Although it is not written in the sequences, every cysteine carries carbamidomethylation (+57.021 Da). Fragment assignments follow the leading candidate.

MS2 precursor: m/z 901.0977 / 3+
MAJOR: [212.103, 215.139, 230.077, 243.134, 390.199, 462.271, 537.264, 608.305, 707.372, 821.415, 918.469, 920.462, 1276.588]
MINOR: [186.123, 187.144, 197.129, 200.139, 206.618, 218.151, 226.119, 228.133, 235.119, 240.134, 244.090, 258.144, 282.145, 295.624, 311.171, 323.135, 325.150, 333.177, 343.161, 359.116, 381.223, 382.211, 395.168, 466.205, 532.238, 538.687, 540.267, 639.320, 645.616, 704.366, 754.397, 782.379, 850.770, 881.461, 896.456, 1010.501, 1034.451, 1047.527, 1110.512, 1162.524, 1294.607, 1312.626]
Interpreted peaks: {"y9": 918.469, "y5": 537.264, "y6": 608.305, "y12": 1276.588, "y4": 390.199, "a2": 215.139, "b2": 243.134, "internal-PN": 212.103, "internal-ND": 230.077, "y8": 821.415, "y7": 707.372, "internal-PNV": 311.171, "b7": 782.379, "y11": 1162.524, "y24 2+": 1294.607, "internal-IN-CO": 200.139, "b8": 881.461, "y3": 333.177, "internal-PNVA": 382.211, "y10": 1047.527, "y2-H2O": 258.144, "b12": 1312.626, "internal-IN": 228.133, "internal-HVND": 466.205, "b10": 1110.512, "a7": 754.397, "b5": 532.238, "internal-IND": 343.161}
Proposed peptides:
- IETGMIHVNDTTINDEPNVAFGGEK	near certain
Mods: none
Monoisotopic mass: 2700.2701 Da
Share of listed intensity explained: 78%
Bond coverage: 17 of 24
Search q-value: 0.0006
Neutral mass: 2700.271 Da
Residues the ladder does not order: T3-M5, I6-H7, N9-D10, G23-K25

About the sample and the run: Sample conditions: organism: Bacillus sp. The sample was digested using trypsin.